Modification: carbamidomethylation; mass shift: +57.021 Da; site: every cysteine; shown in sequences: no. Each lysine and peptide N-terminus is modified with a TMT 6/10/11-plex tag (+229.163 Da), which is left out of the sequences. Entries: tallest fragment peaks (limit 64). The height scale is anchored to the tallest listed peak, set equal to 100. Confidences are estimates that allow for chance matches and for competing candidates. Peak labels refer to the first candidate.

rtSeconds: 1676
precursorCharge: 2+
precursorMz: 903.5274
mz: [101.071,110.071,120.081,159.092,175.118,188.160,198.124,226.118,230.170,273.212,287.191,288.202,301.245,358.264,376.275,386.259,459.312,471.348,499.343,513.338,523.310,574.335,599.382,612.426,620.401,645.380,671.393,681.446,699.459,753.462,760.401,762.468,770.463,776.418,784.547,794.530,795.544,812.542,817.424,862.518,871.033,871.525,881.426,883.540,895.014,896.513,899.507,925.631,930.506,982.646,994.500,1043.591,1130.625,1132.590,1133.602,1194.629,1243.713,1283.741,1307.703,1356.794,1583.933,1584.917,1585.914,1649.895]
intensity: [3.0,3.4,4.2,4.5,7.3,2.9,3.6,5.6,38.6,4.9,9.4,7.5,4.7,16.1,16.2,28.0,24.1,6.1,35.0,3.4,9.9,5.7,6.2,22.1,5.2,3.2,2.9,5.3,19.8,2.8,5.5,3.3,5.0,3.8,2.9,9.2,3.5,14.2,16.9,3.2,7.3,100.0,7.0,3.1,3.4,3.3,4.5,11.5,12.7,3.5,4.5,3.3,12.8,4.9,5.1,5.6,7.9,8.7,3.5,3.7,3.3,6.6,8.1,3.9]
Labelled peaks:
* 376.275 = y1
* 523.310 = y2
* 881.426 = y6
* 994.500 = y7
* 1194.629 = y9
* 1307.703 = y10
* 287.191 = b1
* 386.259 = b2
* 499.343 = b3
* 612.426 = b4
* 699.459 = b5
* 812.542 = b6
* 925.631 = b7
* 982.646 = b8
* 1283.741 = b11
* 459.312 = y2-64
* 574.335 = y3-64
* 760.401 = y5-64
* 817.424 = y6-64
* 930.506 = y7-64
* 1043.591 = y8-64
* 1130.625 = y9-64
* 1243.713 = y10-64
* 1356.794 = y11-64
* 681.446 = b5-18
* 794.530 = b6-18
* 358.264 = a2
* 471.348 = a3
* 784.547 = a6
* 871.525 = p-64(2+)
* 895.014 = p-17(2+)
* 230.170 = cleaved tag
Proposed sequence: GVIISIIGGEDM(ox)K
Estimated confidence: very strong
Modified residues: oxidation on M12
Formula: C74[13C]8H142N16[15N]2O24S
Theoretical neutral mass: 1805.0374 Da
Precursor mass error: +1.6 ppm
Explained intensity: 77%
Bonds covered: 10 of 12
Protein: Cell division protein FtsZ (ftsZ, A0A3T1CHA6)
Order taken from the database: G9-D11

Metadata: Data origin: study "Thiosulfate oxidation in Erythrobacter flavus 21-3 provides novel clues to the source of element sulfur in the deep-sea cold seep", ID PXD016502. The sample analysed here came from Qipengyuania flava. Recorded for this sample: strain: 21-3; genome: CP032228; material: cells; genotype: wild type; medium: 2216E marine broth in artificial seawater. The digesting enzyme was trypsin. The fragmentation method was HCD, and the measurements were made on Q Exactive Plus.